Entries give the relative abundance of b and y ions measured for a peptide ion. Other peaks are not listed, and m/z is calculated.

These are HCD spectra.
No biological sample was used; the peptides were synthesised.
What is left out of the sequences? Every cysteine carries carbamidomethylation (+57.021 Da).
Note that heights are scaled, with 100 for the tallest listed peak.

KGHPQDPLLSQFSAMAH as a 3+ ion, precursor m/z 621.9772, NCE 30
{156.08, 100} <y(1)>
{227.11, 9} <y(2)>
{323.18, 7} <b(3)>
{332.16, 3} <b(6)^2>
{358.15, 5} <y(3)>
{380.69, 7} <b(7)^2>
{429.19, 6} <y(4)>
{437.23, 18} <b(8)^2>
{493.77, 11} <b(9)^2>
{516.22, 12} <y(5)>
{537.29, 5} <b(10)^2>
{548.29, 7} <b(5)>
{601.31, 4} <y(11)^2>
{601.32, 4} <b(11)^2>
{663.29, 21} <y(6)>
{760.37, 3} <b(7)>
{791.35, 3} <y(7)>
{868.41, 11} <y(16)^2>
{873.46, 18} <b(8)>
{878.38, 14} <y(8)>
{986.54, 8} <b(9)>
{991.47, 6} <y(9)>
{1073.57, 2} <b(10)>

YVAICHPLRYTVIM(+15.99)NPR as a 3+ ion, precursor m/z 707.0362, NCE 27
{175.12, 9} <y(1)>
{263.14, 20} <b(2)>
{334.18, 14} <b(3)>
{447.26, 2} <b(4)>
{555.80, 4} <b(9)^2>
{646.33, 2} <y(5)>
{688.38, 27} <y(11)^2>
{737.39, 3} <b(12)^2>
{744.35, 5} <b(6)>
{745.40, 4} <y(6)>
{756.91, 17} <y(12)^2>
{836.92, 36} <y(13)^2>
{893.47, 22} <y(14)^2>
{928.98, 100} <y(15)^2>
{978.52, 5} <y(16)^2>

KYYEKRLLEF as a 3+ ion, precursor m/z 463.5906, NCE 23
{166.09, 43} <y(1)>
{292.17, 1} <b(2)>
{295.13, 2} <y(2)>
{403.25, 7} <y(6)^2>
{434.74, 1} <b(6)^2>
{455.23, 1} <b(3)>
{491.28, 2} <b(7)^2>
{547.82, 19} <b(8)^2>
{549.30, 11} <y(8)^2>
{584.27, 4} <b(4)>
{612.34, 100} <b(9)^2>
{630.83, 51} <y(9)^2>
{677.40, 1} <y(5)>
{805.49, 1} <y(6)>

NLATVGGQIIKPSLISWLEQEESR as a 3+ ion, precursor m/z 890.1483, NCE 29
{175.12, 10} <y(1)>
{228.13, 100} <b(2)>
{262.15, 15} <y(2)>
{299.17, 57} <b(3)>
{391.19, 8} <y(3)>
{400.22, 23} <b(4)>
{499.29, 7} <b(5)>
{520.24, 9} <y(4)>
{556.31, 9} <b(6)>
{648.29, 25} <y(5)>
{741.39, 13} <b(8)>
{777.34, 54} <y(6)>
{787.40, 10} <y(13)^2>
{851.44, 27} <y(14)^2>
{854.47, 11} <b(9)>
{907.99, 7} <y(15)^2>
{964.53, 12} <y(16)^2>
{967.56, 7} <b(10)>
{1028.56, 8} <y(17)^2>
{1057.07, 20} <y(18)^2>
{1076.50, 31} <y(8)>
{1085.58, 93} <y(19)^2>
{1135.11, 37} <y(20)^2>
{1163.53, 53} <y(9)>
{1185.64, 66} <y(21)^2>
{1221.16, 68} <y(22)^2>
{1276.62, 18} <y(10)>
{1389.70, 6} <y(11)>
{1392.82, 5} <b(14)>
{1573.79, 69} <y(13)>
{1701.88, 18} <y(14)>
{1814.96, 6} <y(15)>